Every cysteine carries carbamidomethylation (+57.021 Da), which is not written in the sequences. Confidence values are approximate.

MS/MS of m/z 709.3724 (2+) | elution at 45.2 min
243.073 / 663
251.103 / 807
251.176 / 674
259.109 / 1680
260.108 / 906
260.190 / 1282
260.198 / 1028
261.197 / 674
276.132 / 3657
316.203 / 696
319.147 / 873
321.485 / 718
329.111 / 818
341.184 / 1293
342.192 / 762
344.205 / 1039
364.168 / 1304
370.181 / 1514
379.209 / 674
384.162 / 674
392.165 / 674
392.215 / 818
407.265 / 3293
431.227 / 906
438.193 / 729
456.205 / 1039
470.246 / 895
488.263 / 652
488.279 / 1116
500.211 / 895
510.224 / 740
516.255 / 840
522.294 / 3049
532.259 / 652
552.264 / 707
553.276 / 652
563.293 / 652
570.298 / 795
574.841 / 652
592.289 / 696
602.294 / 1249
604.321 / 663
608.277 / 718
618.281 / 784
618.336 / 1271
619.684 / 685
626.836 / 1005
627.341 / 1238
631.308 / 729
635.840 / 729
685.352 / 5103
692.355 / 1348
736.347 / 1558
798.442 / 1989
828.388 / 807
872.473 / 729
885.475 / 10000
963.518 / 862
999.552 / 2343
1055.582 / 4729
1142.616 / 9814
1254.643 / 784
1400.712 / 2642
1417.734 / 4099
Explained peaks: [(260.198, "y2 +IK"), (407.265, "y3 +F"), (522.294, "y4 +D"), (685.352, "y5 +Y"), (798.442, "y6 +I"), (885.475, "y7 +S"), (1055.582, "y9 +GL"), (1142.616, "y10 +S"), (635.840, "y11^2+ +Q"), (276.132, "b2 +FQ"), (563.293, "y10-17^2+"), (626.836, "y11-18^2+"), (259.109, "b2-17"), (602.294, "b6-18"), (1417.734, "precursor"), (627.341, "y11-18^2+ isotope")]
Best hit: FQSGLSIYDFIK (confidence 0.99)
PTMs: none
Formula: C68H100N14O19
Calculated mass: 1416.7289 Da
Explained intensity: 54%
Backbone bonds with an ion: 9 of 11
Precursor neutral mass: 1416.730 Da
Order not fixed by the main ion series: G4-L5, I11-K12

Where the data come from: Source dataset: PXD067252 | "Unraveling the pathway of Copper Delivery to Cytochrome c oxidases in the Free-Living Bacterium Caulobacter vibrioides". The sample originates from Caulobacter vibrioides NA1000. Conditions of this sample: strain: NA1000; material: whole cells. Digestion of the proteins employed trypsin. For these measurements the instrument was timsTOF Pro.